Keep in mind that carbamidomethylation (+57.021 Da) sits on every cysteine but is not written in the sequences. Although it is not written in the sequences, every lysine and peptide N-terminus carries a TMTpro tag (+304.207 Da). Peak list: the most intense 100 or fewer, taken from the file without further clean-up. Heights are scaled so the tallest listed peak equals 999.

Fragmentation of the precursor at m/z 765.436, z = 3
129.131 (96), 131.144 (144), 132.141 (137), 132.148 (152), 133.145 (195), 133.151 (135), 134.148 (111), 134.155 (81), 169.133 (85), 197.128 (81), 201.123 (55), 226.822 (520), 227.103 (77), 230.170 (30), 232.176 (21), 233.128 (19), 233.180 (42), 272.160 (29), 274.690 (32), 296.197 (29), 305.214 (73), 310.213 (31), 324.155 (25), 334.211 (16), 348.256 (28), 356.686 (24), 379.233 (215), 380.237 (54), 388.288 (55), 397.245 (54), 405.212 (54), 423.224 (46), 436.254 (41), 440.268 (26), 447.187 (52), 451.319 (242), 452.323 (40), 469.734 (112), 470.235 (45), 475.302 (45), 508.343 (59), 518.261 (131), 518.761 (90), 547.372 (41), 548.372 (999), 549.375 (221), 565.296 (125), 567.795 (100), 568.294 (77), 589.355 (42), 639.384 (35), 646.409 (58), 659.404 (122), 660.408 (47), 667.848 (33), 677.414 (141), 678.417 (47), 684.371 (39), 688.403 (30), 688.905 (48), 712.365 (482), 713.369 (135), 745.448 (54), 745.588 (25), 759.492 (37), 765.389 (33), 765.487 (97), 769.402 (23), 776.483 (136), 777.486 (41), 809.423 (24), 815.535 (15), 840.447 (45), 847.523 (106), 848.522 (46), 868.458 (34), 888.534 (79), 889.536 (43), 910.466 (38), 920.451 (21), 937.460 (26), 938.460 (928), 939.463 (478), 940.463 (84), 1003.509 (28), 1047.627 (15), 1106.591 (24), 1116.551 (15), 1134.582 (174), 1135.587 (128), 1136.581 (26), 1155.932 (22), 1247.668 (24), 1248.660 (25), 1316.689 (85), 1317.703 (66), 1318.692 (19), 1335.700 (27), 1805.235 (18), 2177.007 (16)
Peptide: MEFPEPVISIAVEPK (very high)
PTMs: only the fixed ones; Elemental formula: C94[13C]14H174N18[15N]4O29S; Calculated monoisotopic mass: 2293.2889 Da; Intensity explained: 71%; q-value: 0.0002; Observed mass: 2293.286 Da; Stretches of unproven order: P6-V7, S9-I10
Peak identities: 129.13 [reporter ion] | 131.14 [reporter ion] | 132.14 [reporter ion] | 132.15 [reporter ion] | 133.15 [reporter ion] | 133.15 [reporter ion] | 134.15 [reporter ion] | 134.16 [reporter ion] | 169.13 [int PV-CO] | 197.13 [int PV] | 201.12 [int IS] | 227.10 [int PE] | 272.16 [int SIA] | 274.69 [y2^2+] | 305.21 [intact tag] | 310.21 [int PVI] | 324.16 [int PEP] | 397.25 [int PVIS] | 423.22 [int PEPV] | 436.25 [b1] | 451.32 [y1] | 452.32 [y1 M+1] | 548.37 [y2] | 549.38 [y2 M+1] | 565.30 [b2] | 659.40 [y3-H2O] | 660.41 [y3-H2O M+1] | 677.41 [y3] | 678.42 [y3 M+1] | 684.37 [a3] | 712.37 [b3] | 713.37 [b3 M+1] | 776.48 [y4] | 777.49 [y4 M+1] | 809.42 [b4] | 847.52 [y5] | 848.52 [y5 M+1] | 910.47 [a5] | 920.45 [b5-H2O] | 938.46 [b5] | 939.46 [b5 M+1] | 940.46 [b5 M+2] | 1047.63 [y7] | 1106.59 [a7] | 1134.58 [b7] | 1135.59 [b7 M+1] | 1136.58 [b7 M+2] | 1247.67 [b8] | 1248.66 [b8 M+1] | 1316.69 [b9-H2O] | 1317.70 [b9-H2O M+1]

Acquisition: Digestion protease: trypsin. Tandem mass spectra were obtained on Orbitrap Fusion Lumos.